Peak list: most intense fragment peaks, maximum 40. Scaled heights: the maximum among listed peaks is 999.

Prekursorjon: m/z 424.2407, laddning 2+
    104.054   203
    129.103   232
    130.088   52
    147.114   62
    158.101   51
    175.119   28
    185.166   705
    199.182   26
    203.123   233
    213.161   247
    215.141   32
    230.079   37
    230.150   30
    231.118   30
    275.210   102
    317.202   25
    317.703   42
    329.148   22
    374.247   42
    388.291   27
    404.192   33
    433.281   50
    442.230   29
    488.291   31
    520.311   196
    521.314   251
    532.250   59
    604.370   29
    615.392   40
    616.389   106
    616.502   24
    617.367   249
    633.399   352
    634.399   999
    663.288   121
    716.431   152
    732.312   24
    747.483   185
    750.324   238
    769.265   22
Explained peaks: 617.367 y5; 203.123 a2; 129.103 y1-H2O; 104.054 imm M; 716.431 y6; 275.210 y2; 147.114 y1; 130.088 y1-NH3; 231.118 b2; 442.230 int VDNL; 388.291 y3; 329.148 int VDN
Possible identities:
1. MVDNLKK	0.99
Error: +4.2 ppm; Share of listed intensity explained: 26%; Cleavages seen: 5 of 6; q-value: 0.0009; From protein: Methyl-accepting chemotaxis protein (C3Y92_16285, A0A4P6HNQ7); Residues: 426-432; Stretches of unproven order: D3-N4

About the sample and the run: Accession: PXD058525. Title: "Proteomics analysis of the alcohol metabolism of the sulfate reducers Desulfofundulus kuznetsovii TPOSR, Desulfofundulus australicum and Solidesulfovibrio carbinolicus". The sample: material: cells; genotype: wild type; treatment: electron donor: ethanol; dose: 20 mM; medium: sulfate basal medium with cobalt and vitamin B12; time: mid-exponential phase. Digest: trypsin. The mass spectrometer used was Orbitrap Exploris 480, with HCD as the fragmentation method.